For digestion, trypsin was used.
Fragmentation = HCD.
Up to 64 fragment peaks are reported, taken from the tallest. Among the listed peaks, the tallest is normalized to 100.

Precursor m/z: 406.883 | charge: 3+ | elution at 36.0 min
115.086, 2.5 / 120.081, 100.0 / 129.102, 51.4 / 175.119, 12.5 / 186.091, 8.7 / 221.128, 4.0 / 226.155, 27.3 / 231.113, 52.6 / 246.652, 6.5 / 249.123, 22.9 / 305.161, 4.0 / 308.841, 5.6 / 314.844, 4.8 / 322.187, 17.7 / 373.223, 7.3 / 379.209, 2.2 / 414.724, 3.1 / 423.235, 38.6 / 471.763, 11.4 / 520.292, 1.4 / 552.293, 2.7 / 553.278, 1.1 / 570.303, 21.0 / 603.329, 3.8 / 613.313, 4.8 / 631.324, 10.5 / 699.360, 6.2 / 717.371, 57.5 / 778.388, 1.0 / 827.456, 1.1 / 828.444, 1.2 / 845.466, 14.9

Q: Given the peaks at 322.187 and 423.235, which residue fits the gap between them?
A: The difference is 101.048, which corresponds to threonine (T), residue mass 101.048.

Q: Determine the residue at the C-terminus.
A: R (arginine).

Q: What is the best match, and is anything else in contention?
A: EFPKFFTFR
Assignment confidence: almost certain, 99%

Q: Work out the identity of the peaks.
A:
175.119	y1
322.187	y2
423.235	y3
570.303	y4
717.371	y5
845.466	y6
471.763	y7^2
314.844	y7^3
305.161	y2-17
552.293	y4-18
553.278	y4-17
699.360	y5-18
827.456	y6-18
828.444	y6-17
414.724	y6-17^2
631.324	b5-18
778.388	b6-18
249.123	a2
226.155	internal-PK
373.223	internal-FPK
520.292	internal-FPKF
120.081	F immonium